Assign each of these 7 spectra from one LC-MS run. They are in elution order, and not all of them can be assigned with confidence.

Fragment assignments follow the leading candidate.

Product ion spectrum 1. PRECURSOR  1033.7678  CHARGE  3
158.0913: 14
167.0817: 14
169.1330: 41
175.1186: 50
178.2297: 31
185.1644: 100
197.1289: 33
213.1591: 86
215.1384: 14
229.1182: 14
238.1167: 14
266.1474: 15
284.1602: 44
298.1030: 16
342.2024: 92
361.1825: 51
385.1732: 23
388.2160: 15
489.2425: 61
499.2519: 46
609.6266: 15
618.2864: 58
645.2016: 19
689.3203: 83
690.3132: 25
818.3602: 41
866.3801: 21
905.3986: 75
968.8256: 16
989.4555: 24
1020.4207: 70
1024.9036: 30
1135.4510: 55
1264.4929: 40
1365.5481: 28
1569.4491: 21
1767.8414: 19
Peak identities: [(175.1186, "y1 +R"), (361.1825, "y3 +GE"), (489.2425, "y4 +Q"), (618.2864, "y5 +E"), (689.3203, "y6 +A"), (818.3602, "y7 +E"), (905.3986, "y8 +S"), (1020.4207, "y9 +D"), (1135.4510, "y10 +D"), (1264.4929, "y11 +E"), (1365.5481, "y12 +T"), (213.1591, "b2 +LV"), (342.2024, "b3 +E"), (158.0913, "y1-NH3"), (1024.9036, "y19-H3PO4++"), (185.1644, "a2"), (169.1330, "internal PV-CO"), (197.1289, "internal PV"), (229.1182, "internal VE"), (284.1602, "internal PVS"), (499.2519, "internal PVSSQ")]
Possible sequences:
1) LVELPVSSQPS(ph)AEDSDTEDDSEAEQGER [0.35]
2) LVELPVSSQPSAEDS(ph)DTEDDSEAEQGER [0.30]
3) LVELPVSS(ph)QPSAEDSDTEDDSEAEQGER [0.15]
4) LVELPVS(ph)SQPSAEDSDTEDDSEAEQGER [0.15]
The fragments leave the site open.
Neutral mass: 3098.282 Da

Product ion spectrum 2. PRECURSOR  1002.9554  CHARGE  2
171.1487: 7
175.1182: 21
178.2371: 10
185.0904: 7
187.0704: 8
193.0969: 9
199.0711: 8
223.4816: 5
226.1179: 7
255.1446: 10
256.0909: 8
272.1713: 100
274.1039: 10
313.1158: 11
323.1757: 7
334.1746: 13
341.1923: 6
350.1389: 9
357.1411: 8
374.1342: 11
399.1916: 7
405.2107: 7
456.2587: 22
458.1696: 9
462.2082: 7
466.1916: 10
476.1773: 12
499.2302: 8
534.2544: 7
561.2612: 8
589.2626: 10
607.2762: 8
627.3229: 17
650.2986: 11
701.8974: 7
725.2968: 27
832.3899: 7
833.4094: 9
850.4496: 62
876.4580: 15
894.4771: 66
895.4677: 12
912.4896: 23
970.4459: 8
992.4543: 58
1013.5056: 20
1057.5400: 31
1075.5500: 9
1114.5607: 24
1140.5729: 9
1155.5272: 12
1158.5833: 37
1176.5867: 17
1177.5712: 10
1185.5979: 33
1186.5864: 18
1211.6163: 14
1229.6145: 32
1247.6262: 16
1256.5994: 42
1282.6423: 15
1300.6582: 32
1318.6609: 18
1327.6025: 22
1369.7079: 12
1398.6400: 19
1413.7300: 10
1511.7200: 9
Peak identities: [(175.1182, "y1 +R"), (272.1713, "y2 +P"), (725.2968, "y6"), (992.4543, "y9 +PAV"), (1155.5272, "y10 +Y"), (1327.6025, "y12 +AT"), (1398.6400, "y13 +A"), (1511.7200, "y14 +L"), (274.1039, "b3 +GSE"), (607.2762, "b6 +GYL"), (255.1446, "y2-NH3"), (341.1923, "y3-H3PO4"), (627.3229, "y6-H3PO4"), (894.4771, "y9-H3PO4"), (1057.5400, "y10-H3PO4"), (1158.5833, "y11-H3PO4"), (1229.6145, "y12-H3PO4"), (1300.6582, "y13-H3PO4"), (256.0909, "b3-H2O"), (313.1158, "b4-H2O"), (476.1773, "b5-H2O"), (589.2626, "b6-H2O"), (832.3899, "b9-H2O"), (187.0704, "internal EG"), (334.1746, "internal GYL"), (405.2107, "internal GYLA")]
Possible sequences:
1) GSEGYLAATYPAVGQTS(ph)PR [0.98]
Formula: C84H130N23O32P
Neutral mass: 2003.896 Da

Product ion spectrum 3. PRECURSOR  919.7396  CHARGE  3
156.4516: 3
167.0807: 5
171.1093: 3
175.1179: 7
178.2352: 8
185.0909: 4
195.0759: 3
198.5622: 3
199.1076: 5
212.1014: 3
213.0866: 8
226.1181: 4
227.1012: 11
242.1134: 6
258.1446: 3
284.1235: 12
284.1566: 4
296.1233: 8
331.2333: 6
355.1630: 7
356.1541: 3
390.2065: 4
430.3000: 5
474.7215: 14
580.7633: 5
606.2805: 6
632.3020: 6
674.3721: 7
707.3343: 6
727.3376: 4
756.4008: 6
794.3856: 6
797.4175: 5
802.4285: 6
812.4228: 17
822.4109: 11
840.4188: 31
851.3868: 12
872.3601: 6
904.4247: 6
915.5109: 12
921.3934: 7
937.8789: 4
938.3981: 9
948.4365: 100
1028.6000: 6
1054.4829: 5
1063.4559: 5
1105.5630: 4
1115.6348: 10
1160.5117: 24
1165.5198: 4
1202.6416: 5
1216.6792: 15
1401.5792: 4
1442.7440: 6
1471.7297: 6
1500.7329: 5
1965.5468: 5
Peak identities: [(175.1179, "y1 +R"), (390.2065, "y3 +NT"), (606.2805, "y5 +SE"), (707.3343, "y6 +T"), (851.3868, "y8 +GS"), (948.4365, "y9 +P"), (474.7215, "y9++"), (1063.4559, "y10 +D"), (1160.5117, "y11 +P"), (580.7633, "y11++"), (938.3981, "b8"), (727.3376, "b7-H3PO4"), (840.4188, "b8-H3PO4"), (185.0909, "internal PD-CO"), (199.1076, "internal PE-CO"), (213.0866, "internal PD"), (227.1012, "internal PE"), (242.1134, "internal PGS"), (284.1235, "internal PEG"), (355.1630, "internal PEGA")]
Possible sequences:
1) EDSRGS(ph)LIPEGATGFPDPGSTSENTR [0.55]
2) EDS(ph)RGSLIPEGATGFPDPGSTSENTR [0.35]
The fragments leave the site open.
Neutral mass: 2756.197 Da

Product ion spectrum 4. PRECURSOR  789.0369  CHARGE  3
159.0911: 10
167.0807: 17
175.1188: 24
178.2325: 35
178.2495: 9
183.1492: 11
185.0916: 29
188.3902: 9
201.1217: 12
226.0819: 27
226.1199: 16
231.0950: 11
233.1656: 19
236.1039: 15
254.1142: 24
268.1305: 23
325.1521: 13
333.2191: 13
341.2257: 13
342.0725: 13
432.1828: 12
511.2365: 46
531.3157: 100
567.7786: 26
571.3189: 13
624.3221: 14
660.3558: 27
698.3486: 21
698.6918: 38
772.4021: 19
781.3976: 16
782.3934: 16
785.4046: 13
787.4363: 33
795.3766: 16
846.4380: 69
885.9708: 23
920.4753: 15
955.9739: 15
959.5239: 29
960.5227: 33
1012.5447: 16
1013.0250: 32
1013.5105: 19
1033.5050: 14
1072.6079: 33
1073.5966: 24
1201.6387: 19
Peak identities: [(333.2191, "y3 +SVK"), (531.3157, "y5 +PT"), (660.3558, "y6 +E"), (846.4380, "y7 +W"), (959.5239, "y8 +L"), (1072.6079, "y9 +L"), (1201.6387, "y10 +E"), (920.4753, "y16++"), (342.0725, "b3 +SSS(ph)"), (159.0911, "W immonium"), (960.5227, "y8 M+1")]
Possible sequences:
1) SSS(ph)PSASLTEHELLWEPTSVK [0.50]
2) S(ph)SSPSASLTEHELLWEPTSVK [0.15]
3) SS(ph)SPSASLTEHELLWEPTSVK [0.10]
4) SSSPS(ph)ASLTEHELLWEPTSVK [0.05]
The fragments leave the site open.
Neutral mass: 2364.089 Da

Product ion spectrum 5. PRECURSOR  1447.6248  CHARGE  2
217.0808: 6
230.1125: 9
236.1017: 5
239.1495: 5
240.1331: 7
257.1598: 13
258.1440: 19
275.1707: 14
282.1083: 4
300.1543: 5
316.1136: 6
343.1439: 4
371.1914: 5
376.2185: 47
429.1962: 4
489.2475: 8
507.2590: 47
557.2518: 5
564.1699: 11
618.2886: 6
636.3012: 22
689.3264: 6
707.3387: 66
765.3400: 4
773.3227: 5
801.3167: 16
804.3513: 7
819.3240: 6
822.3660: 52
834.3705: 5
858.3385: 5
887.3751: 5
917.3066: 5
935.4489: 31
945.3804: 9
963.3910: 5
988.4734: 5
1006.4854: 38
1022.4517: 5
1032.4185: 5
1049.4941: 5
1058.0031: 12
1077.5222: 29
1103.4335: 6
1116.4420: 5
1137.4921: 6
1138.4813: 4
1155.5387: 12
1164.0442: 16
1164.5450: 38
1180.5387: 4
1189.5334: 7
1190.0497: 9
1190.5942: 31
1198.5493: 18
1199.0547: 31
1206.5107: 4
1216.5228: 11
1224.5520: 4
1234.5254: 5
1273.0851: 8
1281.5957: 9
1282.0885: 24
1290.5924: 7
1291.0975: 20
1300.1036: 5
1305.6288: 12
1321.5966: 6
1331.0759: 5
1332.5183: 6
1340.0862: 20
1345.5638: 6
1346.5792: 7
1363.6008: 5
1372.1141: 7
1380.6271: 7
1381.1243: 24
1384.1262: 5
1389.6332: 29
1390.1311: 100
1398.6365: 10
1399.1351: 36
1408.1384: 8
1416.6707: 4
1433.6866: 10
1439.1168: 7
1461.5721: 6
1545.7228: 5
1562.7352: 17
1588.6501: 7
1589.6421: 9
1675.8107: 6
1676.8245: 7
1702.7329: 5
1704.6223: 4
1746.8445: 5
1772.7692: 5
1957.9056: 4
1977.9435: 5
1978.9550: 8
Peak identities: [(275.1707, "y2 +QK"), (376.2185, "y3 +T"), (507.2590, "y4 +M"), (636.3012, "y5 +E"), (707.3387, "y6 +A"), (822.3660, "y7 +D"), (935.4489, "y8 +L"), (1006.4854, "y9 +A"), (1077.5222, "y10 +A"), (1305.6288, "y12 +DL"), (1433.6866, "y13 +Q"), (1562.7352, "y14 +E"), (1675.8107, "y15 +I"), (1746.8445, "y16 +A"), (1977.9435, "y19 +GSS"), (1058.0031, "y20++ +H"), (1164.0442, "y22++ +PD"), (217.0808, "b2 +SE"), (917.3066, "b8"), (1332.5183, "b13"), (1704.6223, "b16 +EQD"), (257.1598, "y2-H2O"), (258.1440, "y2-NH3"), (489.2475, "y4-H2O"), (618.2886, "y5-H2O"), (689.3264, "y6-H2O"), (804.3513, "y7-H2O"), (988.4734, "y9-H2O"), (1416.6707, "y13-NH3"), (1049.4941, "y20-NH3++"), (1155.5387, "y22-NH3++"), (1198.5493, "y23-H3PO4++"), (1290.5924, "y25-H3PO4++"), (1331.0759, "y25-NH3++"), (819.3240, "b8-H3PO4"), (1234.5254, "b13-H3PO4"), (1398.6365, "parent-H3PO4++"), (1439.1168, "parent-NH3++"), (230.1125, "internal TQ"), (300.1543, "internal DLA"), (316.1136, "internal DAE"), (371.1914, "internal IEQ"), (429.1962, "internal LDAE"), (564.1699, "internal PSS(ph)PD"), (1164.5450, "y22++ M+1"), (1199.0547, "y23-H3PO4++ M+1"), (1291.0975, "y25-H3PO4++ M+1"), (1676.8245, "y15 M+1"), (1978.9550, "y19 M+1")]
Possible sequences:
1) SEPSS(ph)PDHGSSAIEQDLAALDAEMTQK [0.80]
2) SEPS(ph)SPDHGSSAIEQDLAALDAEMTQK [0.15]
The fragments leave the site open.
Neutral mass: 2893.235 Da

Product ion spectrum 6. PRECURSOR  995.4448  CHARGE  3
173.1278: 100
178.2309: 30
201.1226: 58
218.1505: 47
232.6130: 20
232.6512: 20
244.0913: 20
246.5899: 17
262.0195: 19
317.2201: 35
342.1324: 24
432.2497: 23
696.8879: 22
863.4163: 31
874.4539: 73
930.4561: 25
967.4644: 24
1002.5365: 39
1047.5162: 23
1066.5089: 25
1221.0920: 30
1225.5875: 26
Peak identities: [(218.1505, "y2 +AK"), (317.2201, "y3 +V"), (432.2497, "y4 +D"), (874.4539, "y8"), (1002.5365, "y9 +K"), (201.1226, "b2 +SL"), (173.1278, "a2"), (342.1324, "internal PED")]
Possible sequences:
1) SLMS(ph)S(ph)PEDLTKDFEELKAEEIDVAK [0.50]
2) SLMSS(ph)PEDLT(ph)KDFEELKAEEIDVAK [0.25]
3) SLMS(ph)SPEDLT(ph)KDFEELKAEEIDVAK [0.05]
The fragments leave the site open.
Neutral mass: 2983.313 Da

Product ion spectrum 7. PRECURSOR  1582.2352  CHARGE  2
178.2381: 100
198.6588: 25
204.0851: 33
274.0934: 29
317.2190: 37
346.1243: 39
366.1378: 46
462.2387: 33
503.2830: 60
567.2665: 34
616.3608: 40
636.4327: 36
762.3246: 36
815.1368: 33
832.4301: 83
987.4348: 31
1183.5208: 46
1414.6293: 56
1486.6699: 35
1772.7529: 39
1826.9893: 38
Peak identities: [(317.2190, "y3 +LGK"), (503.2830, "y5 +GE"), (616.3608, "y6 +L"), (832.4301, "y8 +SE"), (1414.6293, "y12"), (1772.7529, "y16"), (346.1243, "b3 +SEE"), (762.3246, "b7")]
Possible sequences:
1) SEEMTLAQLFLQSEAAYC(cam)C(cam)VSELGELGK [0.90]
Formula: C135H215N33O48S3
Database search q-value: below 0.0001
Neutral mass: 3162.456 Da

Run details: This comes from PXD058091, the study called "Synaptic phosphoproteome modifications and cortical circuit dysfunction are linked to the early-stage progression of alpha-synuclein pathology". Sample: Mus musculus. Experimental condition: strain: C57; material: sensorimotor cortex homogenate; treatment: alpha-synuclein preformed fibrils; time: 3 months post-injection; extract: phosphopeptide enrichment (PolyMAC). Proteins were digested with trypsin. Fragmentation: HCD; instrument: Orbitrap Fusion Lumos.